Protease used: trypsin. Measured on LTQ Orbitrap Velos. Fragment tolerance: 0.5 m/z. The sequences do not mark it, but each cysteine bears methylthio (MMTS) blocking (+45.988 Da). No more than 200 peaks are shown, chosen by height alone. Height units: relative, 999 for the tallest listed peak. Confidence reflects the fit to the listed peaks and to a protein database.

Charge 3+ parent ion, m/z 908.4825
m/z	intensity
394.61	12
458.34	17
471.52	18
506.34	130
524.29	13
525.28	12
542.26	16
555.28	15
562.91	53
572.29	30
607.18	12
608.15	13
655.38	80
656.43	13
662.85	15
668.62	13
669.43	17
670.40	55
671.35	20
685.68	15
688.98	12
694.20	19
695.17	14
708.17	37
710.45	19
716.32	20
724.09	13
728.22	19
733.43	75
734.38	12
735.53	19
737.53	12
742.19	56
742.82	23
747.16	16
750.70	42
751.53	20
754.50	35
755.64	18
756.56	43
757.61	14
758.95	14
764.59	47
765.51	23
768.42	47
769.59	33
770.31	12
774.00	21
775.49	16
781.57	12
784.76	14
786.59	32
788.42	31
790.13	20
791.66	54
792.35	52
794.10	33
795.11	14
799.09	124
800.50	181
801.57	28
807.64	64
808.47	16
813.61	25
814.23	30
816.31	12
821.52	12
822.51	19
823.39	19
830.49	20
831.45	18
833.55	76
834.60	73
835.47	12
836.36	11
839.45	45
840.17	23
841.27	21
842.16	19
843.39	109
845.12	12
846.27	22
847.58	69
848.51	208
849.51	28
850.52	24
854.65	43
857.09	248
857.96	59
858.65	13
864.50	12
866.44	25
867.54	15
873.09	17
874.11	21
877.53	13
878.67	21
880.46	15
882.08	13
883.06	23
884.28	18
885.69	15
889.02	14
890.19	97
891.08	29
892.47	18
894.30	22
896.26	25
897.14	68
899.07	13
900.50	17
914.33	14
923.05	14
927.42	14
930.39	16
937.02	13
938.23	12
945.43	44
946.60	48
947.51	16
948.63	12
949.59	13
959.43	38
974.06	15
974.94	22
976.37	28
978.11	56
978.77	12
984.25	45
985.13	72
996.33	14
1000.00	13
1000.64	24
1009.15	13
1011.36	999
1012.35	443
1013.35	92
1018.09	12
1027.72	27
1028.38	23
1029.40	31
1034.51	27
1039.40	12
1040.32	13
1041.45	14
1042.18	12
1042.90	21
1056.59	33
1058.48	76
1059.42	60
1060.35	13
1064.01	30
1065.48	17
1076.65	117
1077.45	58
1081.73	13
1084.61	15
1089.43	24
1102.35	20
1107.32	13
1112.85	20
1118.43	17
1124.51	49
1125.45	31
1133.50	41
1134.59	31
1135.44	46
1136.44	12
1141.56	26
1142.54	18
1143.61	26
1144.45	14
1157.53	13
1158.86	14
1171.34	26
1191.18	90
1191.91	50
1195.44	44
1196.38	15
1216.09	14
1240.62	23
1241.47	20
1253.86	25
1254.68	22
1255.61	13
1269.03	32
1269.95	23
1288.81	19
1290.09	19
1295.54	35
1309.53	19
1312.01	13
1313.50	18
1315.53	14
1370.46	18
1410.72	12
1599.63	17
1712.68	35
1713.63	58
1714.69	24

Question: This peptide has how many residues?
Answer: Residues: 25.

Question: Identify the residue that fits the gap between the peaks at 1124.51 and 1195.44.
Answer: gap=70.93; residue=alanine (A); residue mass=71.04

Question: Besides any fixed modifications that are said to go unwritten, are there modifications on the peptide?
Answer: No.

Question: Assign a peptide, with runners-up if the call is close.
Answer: VSGVDNPYIIKDLNALPDEPVQQAK, 0.99

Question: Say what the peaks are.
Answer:
y(6) 670.40
y(7) 799.09
y(9) 1011.36
y(9) 2+ 506.34
y(10) 1124.51
y(11) 1195.44
y(12) 2+ 655.38
y(16) 2+ 890.19
y(17) 2+ 946.60
y(19) 2+ 1076.65
y(20) 2+ 1133.50
y(21) 2+ 1191.18
y(22) 2+ 1240.62
y(23) 2+ 1269.03
b(6) 572.29
b(9) 945.43
b(10) 1058.48
b(15) 2+ 800.50
b(16) 1712.68
b(16) 2+ 857.09
b(8)-H2O 814.23
y(6) iso1 671.35
y(9) iso1 1012.35
b(10) iso1 1059.42
y(11) iso1 1196.38

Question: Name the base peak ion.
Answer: m/z 1011.36: y(9), the last 9 residues (PDEPVQQAK), charge 1+.

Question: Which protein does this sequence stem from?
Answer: Complex I-MWFE (BEMITA_LOCUS6578, A0A9P0A6L9), residues 55 to 79.

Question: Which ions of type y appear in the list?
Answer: y6, y7, y9, y10, y11, y12, y16, y17, y19, y20, y21, y22 and y23.

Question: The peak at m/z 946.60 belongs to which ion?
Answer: m/z 946.60 is due to y(17) 2+, that is, the last 17 residues (IIKDLNALPDEPVQQAK), charge 2+.